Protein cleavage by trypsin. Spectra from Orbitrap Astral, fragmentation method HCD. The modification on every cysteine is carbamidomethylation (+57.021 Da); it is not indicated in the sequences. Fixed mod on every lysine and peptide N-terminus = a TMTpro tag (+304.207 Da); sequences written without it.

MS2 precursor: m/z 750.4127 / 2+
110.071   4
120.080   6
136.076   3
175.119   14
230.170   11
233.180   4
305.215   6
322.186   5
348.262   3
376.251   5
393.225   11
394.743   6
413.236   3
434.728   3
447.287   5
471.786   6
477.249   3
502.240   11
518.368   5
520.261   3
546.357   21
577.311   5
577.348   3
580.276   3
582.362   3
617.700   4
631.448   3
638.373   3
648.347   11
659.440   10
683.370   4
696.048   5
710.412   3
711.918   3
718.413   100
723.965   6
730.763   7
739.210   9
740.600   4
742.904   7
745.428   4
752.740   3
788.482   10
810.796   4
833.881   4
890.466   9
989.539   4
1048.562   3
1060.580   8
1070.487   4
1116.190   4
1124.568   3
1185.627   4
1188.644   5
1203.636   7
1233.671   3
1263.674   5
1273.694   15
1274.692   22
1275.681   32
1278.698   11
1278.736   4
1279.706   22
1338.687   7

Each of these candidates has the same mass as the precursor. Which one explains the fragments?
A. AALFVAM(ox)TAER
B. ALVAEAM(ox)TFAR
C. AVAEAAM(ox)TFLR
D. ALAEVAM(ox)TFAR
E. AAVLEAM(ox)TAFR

Choice E (AAVLEAM(ox)TAFR). Matching b and y ions: 4 for A, 6 for B, 4 for C, 5 for D and 9 for E.

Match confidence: almost certain
Matched peaks: 120.080 imm F, 175.119 y1, 305.215 whole tag, 322.186 y2, 376.251 b1, 393.225 y3, 447.287 b2, 477.249 y4-NH3, 546.357 b3, 577.311 y5-CH4SO, 631.448 a4, 648.347 y6-CH4SO, 659.440 b4, 718.413 p-CH4SO 2+, 788.482 b5, 890.466 y8-CH4SO, 989.539 y9-CH4SO, 1060.580 y10-CH4SO, 1124.568 y10